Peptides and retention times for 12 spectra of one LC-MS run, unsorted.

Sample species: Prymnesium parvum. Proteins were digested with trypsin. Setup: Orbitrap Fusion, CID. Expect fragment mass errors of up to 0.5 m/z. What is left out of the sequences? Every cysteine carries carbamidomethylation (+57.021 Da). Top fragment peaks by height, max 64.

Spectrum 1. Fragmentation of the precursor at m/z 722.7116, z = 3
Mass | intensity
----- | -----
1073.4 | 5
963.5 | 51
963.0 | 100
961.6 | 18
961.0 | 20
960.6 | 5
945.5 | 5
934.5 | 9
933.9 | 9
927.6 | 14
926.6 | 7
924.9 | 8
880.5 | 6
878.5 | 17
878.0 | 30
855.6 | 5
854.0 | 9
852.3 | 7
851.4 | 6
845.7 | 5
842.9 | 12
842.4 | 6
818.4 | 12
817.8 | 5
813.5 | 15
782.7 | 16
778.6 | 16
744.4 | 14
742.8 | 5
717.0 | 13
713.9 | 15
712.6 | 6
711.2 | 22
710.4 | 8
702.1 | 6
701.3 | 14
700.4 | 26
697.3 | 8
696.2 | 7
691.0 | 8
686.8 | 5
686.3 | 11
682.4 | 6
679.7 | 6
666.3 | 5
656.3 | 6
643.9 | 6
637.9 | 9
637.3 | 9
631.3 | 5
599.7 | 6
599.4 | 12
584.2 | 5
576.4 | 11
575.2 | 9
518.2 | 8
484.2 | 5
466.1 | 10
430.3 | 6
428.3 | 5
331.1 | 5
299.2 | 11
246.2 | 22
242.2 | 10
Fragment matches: 242.2 (b2), 246.2 (y2), 299.2 (b3), 682.4 (b7), 686.3 (y12²⁺), 710.4 (y6), 717.0 (p-H2O³⁺), 778.6 (y14²⁺), 842.4 (y15²⁺), 854.0 (b16²⁺), 878.0 (y16²⁺), 934.5 (y17²⁺), 961.0 (b18²⁺), 963.0 (y18²⁺)
Peptide call: LQGLAQALEFDQAAHLVDAR
Estimated confidence: 99%
Retention time: 104.6 min

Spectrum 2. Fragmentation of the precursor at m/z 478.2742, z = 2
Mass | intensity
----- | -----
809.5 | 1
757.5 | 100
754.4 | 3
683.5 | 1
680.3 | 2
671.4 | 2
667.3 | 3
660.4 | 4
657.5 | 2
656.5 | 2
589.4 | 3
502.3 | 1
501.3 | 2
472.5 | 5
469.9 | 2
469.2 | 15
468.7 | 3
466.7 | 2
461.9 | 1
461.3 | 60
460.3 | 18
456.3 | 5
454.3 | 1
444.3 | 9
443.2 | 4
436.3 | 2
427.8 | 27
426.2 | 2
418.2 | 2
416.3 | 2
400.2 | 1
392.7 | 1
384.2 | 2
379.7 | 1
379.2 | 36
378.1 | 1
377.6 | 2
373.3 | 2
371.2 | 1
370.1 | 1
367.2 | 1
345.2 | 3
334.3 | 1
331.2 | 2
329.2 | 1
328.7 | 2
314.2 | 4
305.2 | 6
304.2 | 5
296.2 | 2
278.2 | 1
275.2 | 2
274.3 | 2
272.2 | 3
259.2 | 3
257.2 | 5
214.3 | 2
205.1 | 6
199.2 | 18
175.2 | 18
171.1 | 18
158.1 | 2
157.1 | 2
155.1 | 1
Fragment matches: 171.1 (a2), 199.2 (b2), 296.2 (b3), 379.2 (y7²⁺), 427.8 (y8²⁺), 469.2 (p-H2O²⁺), 589.4 (y5), 660.4 (y6), 757.5 (y7)
Peptide call: TPPASELLK
Estimated confidence: 99%
Retention time: 49.0 min

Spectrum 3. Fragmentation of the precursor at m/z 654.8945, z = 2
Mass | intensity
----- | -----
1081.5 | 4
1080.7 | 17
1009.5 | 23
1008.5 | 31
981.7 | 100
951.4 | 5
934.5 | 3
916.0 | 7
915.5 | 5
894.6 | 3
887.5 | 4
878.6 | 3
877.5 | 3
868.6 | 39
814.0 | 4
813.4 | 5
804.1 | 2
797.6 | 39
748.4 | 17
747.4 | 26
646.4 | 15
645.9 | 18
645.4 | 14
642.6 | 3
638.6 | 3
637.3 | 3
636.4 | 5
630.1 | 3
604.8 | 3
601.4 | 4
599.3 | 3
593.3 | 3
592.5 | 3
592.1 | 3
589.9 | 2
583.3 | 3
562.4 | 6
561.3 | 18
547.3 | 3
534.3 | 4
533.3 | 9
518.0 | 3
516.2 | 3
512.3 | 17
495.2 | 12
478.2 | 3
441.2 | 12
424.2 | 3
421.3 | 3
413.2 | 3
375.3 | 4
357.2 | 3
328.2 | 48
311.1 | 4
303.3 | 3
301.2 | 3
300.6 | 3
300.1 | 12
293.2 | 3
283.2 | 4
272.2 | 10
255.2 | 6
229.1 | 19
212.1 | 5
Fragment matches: 212.1 (b2-NH3), 229.1 (b2), 300.1 (a3), 311.1 (b3-NH3), 328.2 (b3), 357.2 (y3-H2O), 375.3 (y3), 413.2 (a4), 424.2 (b4-NH3), 441.2 (b4), 495.2 (b5-NH3), 512.3 (b5), 583.3 (y5-H2O), 601.4 (y5), 645.9 (p-H2O²⁺), 797.6 (y7), 868.6 (y8), 934.5 (b9), 981.7 (y9), 1080.7 (y10), 1081.5 (y10+i)
Peptide call: NNVLAPVLLLDK
Estimated confidence: 99%
Retention time: 102.8 min

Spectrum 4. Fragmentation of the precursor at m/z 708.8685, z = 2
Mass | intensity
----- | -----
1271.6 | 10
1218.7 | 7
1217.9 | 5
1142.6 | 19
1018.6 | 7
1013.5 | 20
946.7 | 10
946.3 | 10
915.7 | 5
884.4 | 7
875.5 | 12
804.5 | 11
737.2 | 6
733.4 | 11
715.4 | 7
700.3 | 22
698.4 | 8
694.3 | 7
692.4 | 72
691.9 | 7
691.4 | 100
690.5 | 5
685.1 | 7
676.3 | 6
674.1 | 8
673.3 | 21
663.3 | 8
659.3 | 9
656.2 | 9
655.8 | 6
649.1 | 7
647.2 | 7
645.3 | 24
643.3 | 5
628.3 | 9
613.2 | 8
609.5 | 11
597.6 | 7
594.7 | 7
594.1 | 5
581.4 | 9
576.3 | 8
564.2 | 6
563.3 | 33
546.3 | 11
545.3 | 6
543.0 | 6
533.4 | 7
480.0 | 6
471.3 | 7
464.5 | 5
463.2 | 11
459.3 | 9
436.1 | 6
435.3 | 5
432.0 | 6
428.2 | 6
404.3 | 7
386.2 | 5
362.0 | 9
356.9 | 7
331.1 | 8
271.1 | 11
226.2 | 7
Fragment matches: 271.1 (b3), 386.2 (y3-H2O), 404.3 (y3), 471.3 (b5), 533.4 (y4), 609.5 (y12²⁺), 645.3 (y5-NH3 or y13²⁺), 715.4 (y6-H2O), 733.4 (y6), 804.5 (y7), 875.5 (y8), 884.4 (b10), 946.7 (y9), 1013.5 (b11), 1142.6 (b12), 1271.6 (y13-NH3)
Peptide call: KAAEAAAAAEEEKK
Estimated confidence: 99%
Retention time: 10.1 min

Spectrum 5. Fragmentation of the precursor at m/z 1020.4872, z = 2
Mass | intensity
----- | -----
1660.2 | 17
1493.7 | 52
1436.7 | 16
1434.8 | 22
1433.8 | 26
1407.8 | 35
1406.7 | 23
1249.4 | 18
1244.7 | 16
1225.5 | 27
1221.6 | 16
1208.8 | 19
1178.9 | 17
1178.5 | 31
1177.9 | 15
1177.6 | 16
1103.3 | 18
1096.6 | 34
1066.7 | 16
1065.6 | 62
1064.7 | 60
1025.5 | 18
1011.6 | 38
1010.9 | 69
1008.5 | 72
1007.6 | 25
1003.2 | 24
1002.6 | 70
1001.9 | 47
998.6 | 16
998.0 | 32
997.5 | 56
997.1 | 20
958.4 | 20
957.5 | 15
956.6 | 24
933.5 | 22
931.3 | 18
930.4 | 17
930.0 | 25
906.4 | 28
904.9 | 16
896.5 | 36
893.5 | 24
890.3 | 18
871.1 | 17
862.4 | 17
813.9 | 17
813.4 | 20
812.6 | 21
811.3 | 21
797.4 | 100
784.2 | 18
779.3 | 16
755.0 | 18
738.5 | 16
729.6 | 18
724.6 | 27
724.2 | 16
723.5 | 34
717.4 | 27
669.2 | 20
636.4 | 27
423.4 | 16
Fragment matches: 423.4 (y3), 669.2 (y5), 738.5 (y13-H2O²⁺), 779.3 (y6-H2O), 797.4 (y6), 896.5 (y7), 997.5 (y8), 1011.6 (p-H2O²⁺), 1025.5 (b10-H2O), 1096.6 (y9), 1225.5 (y10 or b12-H2O), 1436.7 (y12), 1493.7 (y13)
Peptide call: MTLSNGPNEVTVQMDYIK
Estimated confidence: 99%
Retention time: 92.0 min

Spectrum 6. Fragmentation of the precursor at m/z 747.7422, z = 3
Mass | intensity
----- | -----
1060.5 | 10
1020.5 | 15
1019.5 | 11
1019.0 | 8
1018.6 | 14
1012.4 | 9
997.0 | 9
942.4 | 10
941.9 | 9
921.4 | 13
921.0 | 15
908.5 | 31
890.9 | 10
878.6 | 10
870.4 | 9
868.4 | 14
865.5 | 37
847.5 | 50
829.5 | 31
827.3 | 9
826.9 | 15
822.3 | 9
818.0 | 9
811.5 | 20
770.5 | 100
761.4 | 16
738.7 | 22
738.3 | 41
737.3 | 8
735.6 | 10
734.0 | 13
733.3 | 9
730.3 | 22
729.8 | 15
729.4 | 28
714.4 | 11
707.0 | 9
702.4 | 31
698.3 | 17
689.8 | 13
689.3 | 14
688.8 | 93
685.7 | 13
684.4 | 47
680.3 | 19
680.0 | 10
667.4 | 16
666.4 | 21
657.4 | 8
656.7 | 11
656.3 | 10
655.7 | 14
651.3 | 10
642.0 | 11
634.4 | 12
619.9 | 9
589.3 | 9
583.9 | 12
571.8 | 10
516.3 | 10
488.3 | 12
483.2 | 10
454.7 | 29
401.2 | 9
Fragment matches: 401.2 (b4), 488.3 (b5), 583.9 (y12²⁺), 589.3 (b6), 684.4 (b7-H2O), 688.8 (y14²⁺), 702.4 (b7), 714.4 (y7), 770.5 (y15²⁺), 811.5 (y8), 826.9 (y16²⁺), 847.5 (b8-H2O), 865.5 (b8), 908.5 (y9), 921.0 (y18²⁺)
Peptide call: SVTISTIYPISNGPPGLQAAVR
Estimated confidence: 99%
Retention time: 101.7 min

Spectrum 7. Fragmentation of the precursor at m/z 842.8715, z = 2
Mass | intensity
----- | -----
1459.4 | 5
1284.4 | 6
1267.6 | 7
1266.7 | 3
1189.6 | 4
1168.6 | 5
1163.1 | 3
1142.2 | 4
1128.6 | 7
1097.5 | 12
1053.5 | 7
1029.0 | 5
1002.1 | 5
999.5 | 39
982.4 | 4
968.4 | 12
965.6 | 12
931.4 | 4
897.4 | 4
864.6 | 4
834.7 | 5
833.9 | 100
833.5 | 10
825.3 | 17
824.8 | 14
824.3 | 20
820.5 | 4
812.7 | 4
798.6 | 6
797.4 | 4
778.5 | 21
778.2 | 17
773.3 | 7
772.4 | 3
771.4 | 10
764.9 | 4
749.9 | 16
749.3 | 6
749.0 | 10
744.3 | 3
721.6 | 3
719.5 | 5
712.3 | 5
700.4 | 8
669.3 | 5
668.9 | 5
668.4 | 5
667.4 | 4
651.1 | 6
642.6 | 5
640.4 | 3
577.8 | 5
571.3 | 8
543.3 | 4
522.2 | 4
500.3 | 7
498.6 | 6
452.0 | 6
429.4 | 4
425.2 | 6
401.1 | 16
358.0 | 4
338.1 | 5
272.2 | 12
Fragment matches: 272.2 (y2), 338.1 (b3-NH3), 401.1 (y3), 425.2 (b4-NH3), 500.3 (y4), 571.3 (y5), 668.4 (b6-H2O), 700.4 (y6), 771.4 (y7), 772.4 (y7+i), 833.9 (p-H2O²⁺), 897.4 (b8-NH3), 968.4 (b9-NH3), 982.4 (y9-NH3), 999.5 (y9), 1097.5 (b10-NH3), 1128.6 (y10), 1168.6 (b11-NH3), 1266.7 (b12-H2O), 1267.6 (b12-NH3)
Peptide call: QPESDEPMAEAVEPR
Estimated confidence: 99%
Retention time: 58.7 min

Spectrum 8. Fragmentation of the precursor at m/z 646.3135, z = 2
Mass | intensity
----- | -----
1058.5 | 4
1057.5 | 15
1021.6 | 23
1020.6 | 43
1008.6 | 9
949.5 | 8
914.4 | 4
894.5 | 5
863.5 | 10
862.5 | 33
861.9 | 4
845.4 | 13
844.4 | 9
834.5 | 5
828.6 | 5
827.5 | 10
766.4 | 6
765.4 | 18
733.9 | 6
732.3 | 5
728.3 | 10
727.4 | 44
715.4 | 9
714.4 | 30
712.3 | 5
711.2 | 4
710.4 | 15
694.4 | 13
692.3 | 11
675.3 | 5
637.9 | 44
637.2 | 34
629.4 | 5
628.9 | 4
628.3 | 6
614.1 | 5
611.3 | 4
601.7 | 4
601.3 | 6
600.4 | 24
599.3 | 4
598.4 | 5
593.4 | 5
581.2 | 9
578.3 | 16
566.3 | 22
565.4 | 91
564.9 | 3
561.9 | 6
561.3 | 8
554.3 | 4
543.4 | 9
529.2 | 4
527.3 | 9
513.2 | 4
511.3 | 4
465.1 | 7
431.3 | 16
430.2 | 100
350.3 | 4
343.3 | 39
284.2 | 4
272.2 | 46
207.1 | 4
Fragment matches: 207.1 (a2), 343.3 (y3), 350.3 (b3), 430.2 (y4), 431.3 (y4+i), 465.1 (b4), 543.4 (y5), 564.9 (y11²⁺), 578.3 (b5), 600.4 (y6), 601.3 (y6+i), 637.2 (p-H2O²⁺), 675.3 (b6-NH3), 692.3 (b6), 714.4 (y7), 715.4 (y7+i), 732.3 (b7-NH3), 827.5 (y8), 828.6 (y8+i), 834.5 (a8), 844.4 (b8-H2O), 845.4 (b8-NH3), 862.5 (b8), 863.5 (b8+i), 949.5 (b9), 1057.5 (y10), 1058.5 (y10+i)
Peptide call: YADDLNGISPAR
Estimated confidence: 99%
Retention time: 59.2 min

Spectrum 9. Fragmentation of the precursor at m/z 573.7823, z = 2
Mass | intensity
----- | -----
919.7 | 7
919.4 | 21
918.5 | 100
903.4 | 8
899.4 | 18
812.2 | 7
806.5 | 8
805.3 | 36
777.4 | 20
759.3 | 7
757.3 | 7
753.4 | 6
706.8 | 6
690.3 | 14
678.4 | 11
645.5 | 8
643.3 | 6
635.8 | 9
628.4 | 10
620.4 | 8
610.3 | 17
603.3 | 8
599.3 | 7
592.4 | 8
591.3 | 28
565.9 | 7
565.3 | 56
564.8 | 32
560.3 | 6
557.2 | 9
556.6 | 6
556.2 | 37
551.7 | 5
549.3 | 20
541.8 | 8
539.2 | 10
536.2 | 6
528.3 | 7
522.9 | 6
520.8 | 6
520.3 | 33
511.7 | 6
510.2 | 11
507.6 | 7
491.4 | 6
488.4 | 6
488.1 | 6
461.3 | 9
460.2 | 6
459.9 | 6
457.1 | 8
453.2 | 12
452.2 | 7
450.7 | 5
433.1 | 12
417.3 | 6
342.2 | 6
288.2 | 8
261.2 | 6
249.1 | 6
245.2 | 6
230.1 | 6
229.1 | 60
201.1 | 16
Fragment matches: 201.1 (a2), 229.1 (b2), 288.2 (y2), 342.2 (b3), 417.3 (y3), 457.1 (b4), 488.4 (y4), 564.8 (p-H2O²⁺), 603.3 (y5), 690.3 (y6), 805.3 (y7), 806.5 (y7+i), 918.5 (y8), 919.4 (y8+i)
Peptide call: VELDSDAELR
Estimated confidence: 99%
Retention time: 54.7 min

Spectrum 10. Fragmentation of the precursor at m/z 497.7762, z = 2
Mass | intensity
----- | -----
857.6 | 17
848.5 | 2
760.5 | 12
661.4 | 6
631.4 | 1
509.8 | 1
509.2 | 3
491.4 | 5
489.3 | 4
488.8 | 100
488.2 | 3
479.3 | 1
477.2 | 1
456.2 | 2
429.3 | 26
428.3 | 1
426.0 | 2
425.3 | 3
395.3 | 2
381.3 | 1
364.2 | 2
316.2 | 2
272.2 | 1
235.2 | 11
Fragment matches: 235.2 (b2), 316.2 (b3-H2O), 364.2 (y3), 429.3 (y8²⁺), 488.8 (p-H2O²⁺), 631.4 (b6), 661.4 (y6), 760.5 (y7), 848.5 (b8), 857.6 (y8)
Peptide call: HPVALLGCK
Estimated confidence: 99%
Retention time: 32.1 min

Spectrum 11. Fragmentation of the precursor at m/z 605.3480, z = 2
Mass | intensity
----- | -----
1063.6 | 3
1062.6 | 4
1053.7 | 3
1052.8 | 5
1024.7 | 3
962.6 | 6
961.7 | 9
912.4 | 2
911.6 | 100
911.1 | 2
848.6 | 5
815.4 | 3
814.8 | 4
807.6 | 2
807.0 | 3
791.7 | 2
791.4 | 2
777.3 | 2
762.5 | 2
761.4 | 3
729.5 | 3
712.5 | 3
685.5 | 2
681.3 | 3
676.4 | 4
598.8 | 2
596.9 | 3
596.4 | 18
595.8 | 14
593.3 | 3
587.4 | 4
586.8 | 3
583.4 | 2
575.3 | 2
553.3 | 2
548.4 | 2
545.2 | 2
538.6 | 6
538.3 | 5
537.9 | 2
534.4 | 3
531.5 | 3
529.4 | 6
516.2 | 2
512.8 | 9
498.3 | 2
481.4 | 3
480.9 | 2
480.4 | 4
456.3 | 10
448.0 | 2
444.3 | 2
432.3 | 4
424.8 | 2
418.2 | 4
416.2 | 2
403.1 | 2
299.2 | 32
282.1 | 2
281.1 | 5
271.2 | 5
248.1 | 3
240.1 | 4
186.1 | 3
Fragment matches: 186.1 (b2), 271.2 (a3), 281.1 (b3-H2O), 299.2 (b3), 416.2 (y3), 456.3 (y8²⁺), 512.8 (y9²⁺), 529.4 (y4), 548.4 (y10²⁺), 596.4 (p-H2O²⁺), 681.3 (b7), 911.6 (y8), 912.4 (y8+i), 1024.7 (y9)
Peptide call: NALPEGVLIQR
Estimated confidence: 99%
Retention time: 72.6 min

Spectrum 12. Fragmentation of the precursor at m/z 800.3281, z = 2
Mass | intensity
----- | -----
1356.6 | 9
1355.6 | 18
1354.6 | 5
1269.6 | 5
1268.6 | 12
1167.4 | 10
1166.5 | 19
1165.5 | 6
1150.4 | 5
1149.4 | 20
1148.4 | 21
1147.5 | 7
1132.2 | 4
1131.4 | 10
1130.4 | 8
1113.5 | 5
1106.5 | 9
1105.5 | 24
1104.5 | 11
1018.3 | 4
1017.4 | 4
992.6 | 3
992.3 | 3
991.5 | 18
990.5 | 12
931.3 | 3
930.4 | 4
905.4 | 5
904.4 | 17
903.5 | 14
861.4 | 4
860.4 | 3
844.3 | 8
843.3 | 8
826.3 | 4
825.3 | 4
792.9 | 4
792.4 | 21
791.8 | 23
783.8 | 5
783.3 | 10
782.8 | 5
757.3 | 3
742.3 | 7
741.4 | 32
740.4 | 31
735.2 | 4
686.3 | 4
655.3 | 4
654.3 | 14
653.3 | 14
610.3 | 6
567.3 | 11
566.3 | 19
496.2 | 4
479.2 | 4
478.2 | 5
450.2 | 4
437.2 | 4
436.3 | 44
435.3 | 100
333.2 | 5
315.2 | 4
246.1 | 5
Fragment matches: 246.1 (b2), 315.2 (b3-H2O), 333.2 (b3), 435.3 (y3), 478.2 (b4-H2O), 496.2 (b4), 566.3 (y4), 610.3 (b5), 653.3 (y5), 740.4 (y6), 843.3 (b7-NH3), 860.4 (b7), 903.5 (y7), 930.4 (b8-NH3), 990.5 (y8), 1017.4 (b9-NH3), 1104.5 (y9), 1147.5 (b10-H2O), 1148.4 (b10-NH3), 1165.5 (b10), 1354.6 (y11)
Peptide call: MNSYNSYSSMPYR
Estimated confidence: 99%
Retention time: 64.6 min